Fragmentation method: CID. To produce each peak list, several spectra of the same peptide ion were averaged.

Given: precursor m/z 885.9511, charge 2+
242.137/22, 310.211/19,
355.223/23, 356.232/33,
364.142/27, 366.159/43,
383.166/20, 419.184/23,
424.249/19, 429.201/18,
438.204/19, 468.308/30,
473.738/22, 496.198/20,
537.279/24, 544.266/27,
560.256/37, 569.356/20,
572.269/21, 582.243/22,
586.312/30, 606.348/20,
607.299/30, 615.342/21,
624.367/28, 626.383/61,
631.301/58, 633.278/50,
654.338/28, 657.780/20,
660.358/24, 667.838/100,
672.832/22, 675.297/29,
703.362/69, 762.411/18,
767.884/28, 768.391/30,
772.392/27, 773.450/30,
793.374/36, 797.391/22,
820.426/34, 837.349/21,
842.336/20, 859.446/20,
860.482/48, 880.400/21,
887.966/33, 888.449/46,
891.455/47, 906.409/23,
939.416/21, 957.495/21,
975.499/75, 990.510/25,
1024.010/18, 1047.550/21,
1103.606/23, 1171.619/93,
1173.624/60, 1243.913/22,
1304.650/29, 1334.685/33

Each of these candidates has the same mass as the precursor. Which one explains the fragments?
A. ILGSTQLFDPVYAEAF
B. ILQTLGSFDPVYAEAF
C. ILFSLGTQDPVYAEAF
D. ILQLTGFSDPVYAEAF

D
Looking at matched b and y ions, we get 5 for A, 8 for B, 5 for C and 10 for D.

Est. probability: 0.99
Peak assignments: 366.159 = y3; 355.223 = b3; 468.308 = b4; 569.356 = b5; 626.383 = b6; 773.450 = b7; 860.482 = b8; 975.499 = b9; 1171.619 = b11; 1334.685 = b12; 419.184 = y4-H2O; 582.243 = y5-H2O; 957.495 = b9-H2O; 364.142 = internal YAE; 560.256 = internal PVYAE; 631.301 = internal PVYAEA